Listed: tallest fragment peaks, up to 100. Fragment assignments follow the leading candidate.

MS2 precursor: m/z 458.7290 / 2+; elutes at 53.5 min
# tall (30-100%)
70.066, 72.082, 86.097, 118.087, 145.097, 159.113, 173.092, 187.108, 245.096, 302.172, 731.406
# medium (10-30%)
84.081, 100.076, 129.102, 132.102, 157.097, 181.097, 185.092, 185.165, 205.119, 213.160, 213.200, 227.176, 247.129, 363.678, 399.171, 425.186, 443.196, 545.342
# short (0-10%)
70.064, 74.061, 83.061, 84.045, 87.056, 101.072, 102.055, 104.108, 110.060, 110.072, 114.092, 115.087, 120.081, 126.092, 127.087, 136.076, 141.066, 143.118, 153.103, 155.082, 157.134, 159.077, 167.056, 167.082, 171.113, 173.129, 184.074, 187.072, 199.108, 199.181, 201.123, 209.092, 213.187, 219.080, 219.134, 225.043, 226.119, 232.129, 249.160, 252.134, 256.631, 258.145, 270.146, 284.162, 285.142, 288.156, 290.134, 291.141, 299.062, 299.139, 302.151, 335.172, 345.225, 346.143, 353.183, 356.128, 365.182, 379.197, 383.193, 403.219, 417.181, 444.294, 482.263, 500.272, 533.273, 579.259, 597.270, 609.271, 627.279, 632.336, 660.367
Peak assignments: [(118.087, "y1 +V"), (205.119, "y2 +S"), (302.172, "y3 +P"), (403.219, "y4 +T"), (500.272, "y5 +P"), (173.092, "b2 +AT"), (270.146, "b3 +P"), (417.181, "b4 +M(+15.99)"), (100.076, "y1-H2O"), (187.108, "y2-H2O"), (284.162, "y3-H2O"), (482.263, "y5-H2O"), (155.082, "b2-H2O"), (252.134, "b3-H2O"), (353.183, "b4-CH4SO"), (399.171, "b4-H2O"), (597.270, "b6-H2O"), (145.097, "a2"), (346.143, "int(TPM(+15.99))"), (383.193, "int(PTPS)"), (443.196, "int(TPM(+15.99)P)"), (627.279, "int(PM(+15.99)PTPS)"), (70.066, "immonium P"), (72.082, "immonium V"), (74.061, "immonium T")]
Best hit: ATPM(+15.99)PTPSV (prob. 0.99)
Matched intensity: 45%
Bonds covered: 7 of 8
Protein: Protein strawberry notch homolog 1 (SBNO1, A3KN83)
Species: Homo sapiens
Measured neutral mass: 915.443 Da

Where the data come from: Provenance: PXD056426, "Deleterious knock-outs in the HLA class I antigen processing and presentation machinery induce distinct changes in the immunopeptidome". The sample derives from Homo sapiens. The study examines how knocking out single genes of the HLA class I antigen processing and presentation machinery (B2M, TAP1, TAP2, TAPBP, IRF2, PDIA3, ERAP1, GANAB, SPPL3, CANX, CALR) in isogenic HAP1 cells changes the presented immunopeptidome compared with wild type cells. Three biological replicates per clone were immunoprecipitated for HLA-I peptides and measured by DDA and DIA, alongside shotgun proteomics. Sample details: strain: HAP1; material: cultured cells; extract: HLA class I immunopeptides (W6/32 immunoprecipitation). Enzyme: none (no digestion step). MS/MS on Q Exactive HF, fragmentation by HCD.